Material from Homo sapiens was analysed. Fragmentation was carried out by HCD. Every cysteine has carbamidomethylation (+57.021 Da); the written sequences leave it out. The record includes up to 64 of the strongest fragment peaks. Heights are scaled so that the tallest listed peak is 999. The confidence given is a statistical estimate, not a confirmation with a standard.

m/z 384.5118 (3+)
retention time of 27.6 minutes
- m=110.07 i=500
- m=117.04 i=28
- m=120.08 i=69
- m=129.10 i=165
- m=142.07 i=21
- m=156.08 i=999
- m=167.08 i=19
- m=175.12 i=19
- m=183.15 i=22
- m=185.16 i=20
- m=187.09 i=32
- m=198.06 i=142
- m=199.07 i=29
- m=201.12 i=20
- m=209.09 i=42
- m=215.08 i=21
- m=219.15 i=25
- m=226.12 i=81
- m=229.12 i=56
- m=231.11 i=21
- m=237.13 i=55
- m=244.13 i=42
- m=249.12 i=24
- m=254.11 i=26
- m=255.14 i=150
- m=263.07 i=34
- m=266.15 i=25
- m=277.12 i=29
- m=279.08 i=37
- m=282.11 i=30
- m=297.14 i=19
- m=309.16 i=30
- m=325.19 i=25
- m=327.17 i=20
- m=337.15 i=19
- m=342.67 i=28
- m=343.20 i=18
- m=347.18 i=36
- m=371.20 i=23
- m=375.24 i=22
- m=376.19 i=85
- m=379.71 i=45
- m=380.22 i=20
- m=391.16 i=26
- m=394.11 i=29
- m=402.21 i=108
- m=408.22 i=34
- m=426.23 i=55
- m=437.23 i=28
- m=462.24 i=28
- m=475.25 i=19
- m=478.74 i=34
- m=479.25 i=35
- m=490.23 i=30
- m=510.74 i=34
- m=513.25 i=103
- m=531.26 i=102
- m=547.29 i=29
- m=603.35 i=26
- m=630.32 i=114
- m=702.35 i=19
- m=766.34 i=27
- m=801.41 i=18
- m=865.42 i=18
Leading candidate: MM[+15.9949]DKVEFVH
How sure: 0.90
Runners-up: M[+15.9949]MDKVEFVH, 0.10
The site of the modification is ambiguous.
Calculated monoisotopic mass: 1150.5151 Da
Explained intensity: 69%
Cleavages seen: 8 of 8
Protein: Serine--tRNA ligase, cytoplasmic (SARS1, P49591)
Position in protein: 416-424
Species: Homo sapiens
Assignments under the best match:
mz,ion
110.07,imm H
120.08,imm F
156.08,y1
201.12,VE-CO internal
215.08,b2-CH4SO
229.12,VE internal
237.13,y2-H2O
244.13,DK internal
249.12,EF-CO internal
255.14,y2
263.07,M[+15.9949]D internal
277.12,EF internal
279.08,b2
343.20,DKV internal
371.20,y6-NH3²⁺
376.19,VEF internal
379.71,y6²⁺
391.16,M[+15.9949]DK internal
394.11,b3
402.21,y3
437.23,y7²⁺
475.25,VEFV internal
478.74,y8-CH4SO²⁺
479.25,y8-CH4SO²⁺+i
510.74,y8²⁺
513.25,y4-H2O
531.26,y4
630.32,y5